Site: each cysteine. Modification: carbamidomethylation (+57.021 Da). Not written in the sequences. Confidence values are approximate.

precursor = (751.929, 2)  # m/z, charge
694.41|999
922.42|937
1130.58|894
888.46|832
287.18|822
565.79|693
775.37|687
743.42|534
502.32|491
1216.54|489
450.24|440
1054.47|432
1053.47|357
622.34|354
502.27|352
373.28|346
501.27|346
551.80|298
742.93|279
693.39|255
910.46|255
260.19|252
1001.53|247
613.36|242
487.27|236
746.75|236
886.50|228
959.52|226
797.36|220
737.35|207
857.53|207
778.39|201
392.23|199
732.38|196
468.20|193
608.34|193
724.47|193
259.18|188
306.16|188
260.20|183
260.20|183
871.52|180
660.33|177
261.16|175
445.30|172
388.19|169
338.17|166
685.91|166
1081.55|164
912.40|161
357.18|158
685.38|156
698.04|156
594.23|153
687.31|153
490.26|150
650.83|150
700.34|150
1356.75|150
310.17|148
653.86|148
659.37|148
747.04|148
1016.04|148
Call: DRFINELIELLK, very strong, 98%
Modified residues: none
Chemical formula: C69H115N17O20
Theoretical neutral mass: 1501.8504 Da
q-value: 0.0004
Protein match: Acetylornithine deacetylase/Succinyl-diaminopimelate desuccinylase (BB050_01256, A0A1G5B7J1)
Interpreted peaks: 260.20 -> y2, 373.28 -> y3, 502.32 -> y4, 857.53 -> y7, 694.41 -> y11++, 775.37 -> b6, 388.19 -> b6++, 888.46 -> b7, 1001.53 -> b8, 501.27 -> b8++, 1130.58 -> b9, 565.79 -> b9++, 622.34 -> b10++, 1356.75 -> b11, 685.91 -> y11-NH3++, 742.93 -> precursor-H2O++, 743.42 -> precursor-NH3++, 357.18 -> int(INE)

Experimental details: Sample origin: Flavobacterium sp. F52. Experimental condition: material: whole cells; medium: minimal A medium with glucose. Digestion: trypsin. The experiment used Orbitrap Fusion as its mass spectrometer.